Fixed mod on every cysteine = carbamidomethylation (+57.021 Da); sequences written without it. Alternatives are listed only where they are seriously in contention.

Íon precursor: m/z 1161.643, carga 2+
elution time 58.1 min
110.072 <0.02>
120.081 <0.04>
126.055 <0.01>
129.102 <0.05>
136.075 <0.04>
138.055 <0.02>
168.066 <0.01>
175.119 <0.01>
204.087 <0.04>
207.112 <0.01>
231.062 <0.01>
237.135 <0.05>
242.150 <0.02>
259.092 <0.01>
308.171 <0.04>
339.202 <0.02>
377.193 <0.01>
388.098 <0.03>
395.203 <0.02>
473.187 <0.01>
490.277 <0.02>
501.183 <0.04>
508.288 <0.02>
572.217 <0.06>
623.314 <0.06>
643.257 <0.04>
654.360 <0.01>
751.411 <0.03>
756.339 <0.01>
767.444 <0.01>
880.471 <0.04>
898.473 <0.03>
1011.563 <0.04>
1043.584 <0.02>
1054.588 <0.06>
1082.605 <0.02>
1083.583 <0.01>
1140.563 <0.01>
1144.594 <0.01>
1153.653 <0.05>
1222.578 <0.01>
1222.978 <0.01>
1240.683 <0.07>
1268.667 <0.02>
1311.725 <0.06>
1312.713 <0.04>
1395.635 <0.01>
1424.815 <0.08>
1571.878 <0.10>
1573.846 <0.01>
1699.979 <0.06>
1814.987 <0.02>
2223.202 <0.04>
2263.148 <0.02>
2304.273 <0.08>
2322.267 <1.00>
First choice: VHASLDKFLASVSTVLTSKYR - 0.99
Chemical formula: C105H172N28O31 | Theoretical neutral mass: 2321.2743 Da | Explained intensity: 77% | Bond coverage: 15 of 20 | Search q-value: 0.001 | Protein: Hemoglobin subunit alpha (HBA1, P69905) | Observed mass: 2321.271 Da
Peak annotations:
110.072 <0.02> imm H
120.081 <0.04> imm F
126.055 <0.01> ?
129.102 <0.05> ?
136.075 <0.04> imm Y
138.055 <0.02> ?
168.066 <0.01> ?
175.119 <0.01> y1+
204.087 <0.04> ?
207.112 <0.01> ?
231.062 <0.01> ?
237.135 <0.05> b2+
242.150 <0.02> ?
259.092 <0.01> ?
308.171 <0.04> b3+
339.202 <0.02> ?
377.193 <0.01> b4-H2O+
388.098 <0.03> ?
395.203 <0.02> b4+
473.187 <0.01> ?
490.277 <0.02> b5-H2O+
501.183 <0.04> ?
508.288 <0.02> b5+
572.217 <0.06> ?
623.314 <0.06> b6+
643.257 <0.04> ?
654.360 <0.01> y5+
751.411 <0.03> b7+
756.339 <0.01> ?
767.444 <0.01> y6+
880.471 <0.04> b8-H2O+
898.473 <0.03> b8+
1011.563 <0.04> b9+
1043.584 <0.02> y19++
1054.588 <0.06> y9+
1082.605 <0.02> b10+
1083.583 <0.01> ?
1140.563 <0.01> ?
1144.594 <0.01> ?
1153.653 <0.05> y10+
1222.578 <0.01> ?
1222.978 <0.01> ?
1240.683 <0.07> y11+
1268.667 <0.02> ?
1311.725 <0.06> y12+
1312.713 <0.04> ?
1395.635 <0.01> ?
1424.815 <0.08> y13+
1571.878 <0.10> y14+
1573.846 <0.01> ?
1699.979 <0.06> y15+
1814.987 <0.02> y16+
2223.202 <0.04> y20+
2263.148 <0.02> ?
2304.273 <0.08> ?
2322.267 <1.00> parent+

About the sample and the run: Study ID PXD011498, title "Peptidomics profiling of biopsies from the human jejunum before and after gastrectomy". The origin of the sample is Homo sapiens. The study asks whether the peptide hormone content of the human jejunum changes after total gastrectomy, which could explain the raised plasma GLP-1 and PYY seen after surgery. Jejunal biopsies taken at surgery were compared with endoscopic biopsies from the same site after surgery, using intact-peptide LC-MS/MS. The sample: material: jejunum biopsy tissue; extract: peptides, guanidine HCl homogenate, acetonitrile precipitation, HLB solid phase extraction, reduced and alkylated. Which protease was used? None; the peptides were measured undigested. Spectrometer: Q Exactive.